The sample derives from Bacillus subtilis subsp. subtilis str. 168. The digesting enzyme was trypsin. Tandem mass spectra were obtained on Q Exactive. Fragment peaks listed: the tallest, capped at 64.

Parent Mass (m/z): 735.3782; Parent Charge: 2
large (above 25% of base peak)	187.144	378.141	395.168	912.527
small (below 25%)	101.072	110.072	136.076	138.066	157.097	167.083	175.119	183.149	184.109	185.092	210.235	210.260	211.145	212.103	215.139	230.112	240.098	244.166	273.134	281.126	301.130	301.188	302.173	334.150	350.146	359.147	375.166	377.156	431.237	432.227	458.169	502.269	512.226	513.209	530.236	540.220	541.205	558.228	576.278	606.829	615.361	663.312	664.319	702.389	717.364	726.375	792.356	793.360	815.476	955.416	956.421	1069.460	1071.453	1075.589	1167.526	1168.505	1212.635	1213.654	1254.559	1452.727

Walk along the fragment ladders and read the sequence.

Converting the precursor at m/z 735.3782 (2+) to neutral mass gives 1468.742 Da.

y ions, from the C-terminus, starting at water plus a proton (19.018):
y1 175.119: +156.101 = R
y3 431.237: +256.118 = perhaps Q + Q
y4 502.269: +71.032 = A
y5 615.361: +113.092 = L/I
y6 702.389: +87.028 = S
y7 815.476: +113.087 = L/I
y8 912.527: +97.051 = P
y9 1075.589: +163.062 = Y
From the last y ion to the intact peptide (MH+): 394.16 = a stretch that the mass alone does not identify

The b series is read from the N-terminus and starts from a proton (1.007):
b 395.168: +394.161 = a stretch that the mass alone does not identify
b 558.228: +163.060 = Y

So far the sequence reads [394.161]YPLSLA[256.118]R, with masses in place of the unread parts. Mass does not tell L from I, so L stands for either.

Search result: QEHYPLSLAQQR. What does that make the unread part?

394.161 = QEH (calculated 394.160)
256.118 = QQ (calculated 256.117)
Total: 1468.742 Da calculated, 1468.742 Da from the precursor.

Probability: 99%
Assigned peaks: 175.119: y1; 431.237: y3; 502.269: y4; 615.361: y5; 702.389: y6; 815.476: y7; 912.527: y8; 1075.589: y9; 606.829: y10^2+; 395.168: b3; 558.228: b4; 240.098: b2-18; 377.156: b3-18; 378.141: b3-17; 540.220: b4-18; 541.205: b4-17; 101.072: a1; 230.112: a2; 530.236: a4; 726.375: parent-18^2+; 183.149: int PL-28; 211.145: int PL; 273.134: int HY-28; 301.130: int HY; 110.072: immonium H; 136.076: immonium Y